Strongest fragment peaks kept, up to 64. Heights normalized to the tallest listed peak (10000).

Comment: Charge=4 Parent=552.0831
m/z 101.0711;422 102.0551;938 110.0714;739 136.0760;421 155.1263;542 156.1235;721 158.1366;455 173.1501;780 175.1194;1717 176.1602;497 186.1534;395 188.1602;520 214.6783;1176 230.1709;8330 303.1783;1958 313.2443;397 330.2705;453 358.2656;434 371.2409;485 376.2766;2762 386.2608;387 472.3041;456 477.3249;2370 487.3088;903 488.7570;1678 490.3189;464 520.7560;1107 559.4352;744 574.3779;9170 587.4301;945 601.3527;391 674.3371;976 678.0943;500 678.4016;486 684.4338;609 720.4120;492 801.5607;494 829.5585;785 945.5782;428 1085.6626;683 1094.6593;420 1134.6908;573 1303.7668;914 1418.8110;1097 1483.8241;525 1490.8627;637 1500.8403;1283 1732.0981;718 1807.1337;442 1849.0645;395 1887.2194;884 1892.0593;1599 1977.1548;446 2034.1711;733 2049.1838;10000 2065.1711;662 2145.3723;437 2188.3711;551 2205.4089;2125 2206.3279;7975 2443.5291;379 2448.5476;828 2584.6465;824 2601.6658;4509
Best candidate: [TMT6plex]-KTETQEK[TMT6plex]NTLPTK[TMT6plex] [weak, 50%]; or K[TMT6plex]TETQEK[TMT6plex]NTLPTK[TMT6plex] [very weak, 5%]
The peaks do not settle the modification site.
Measured neutral mass: 2204.303 Da
Labelled peaks (best match): y3 = 574.3779 | intact tag = 230.1709 | y1 = 376.2766 | y2 = 477.3249 | b9-H2O = 1500.8403 | imm. E = 102.0551 | b7 = 1303.7668 | a1 = 330.2705 | b1 = 358.2656 | imm. Q = 101.0711

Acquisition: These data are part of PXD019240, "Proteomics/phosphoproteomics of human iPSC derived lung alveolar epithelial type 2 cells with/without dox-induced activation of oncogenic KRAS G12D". The sample material stems from Homo sapiens. The protein sample was treated with trypsin for digestion. Source instrument: Q Exactive HF-X. Multiply charged fragments may be listed at their singly charged m/z, since the data were charge-deconvoluted.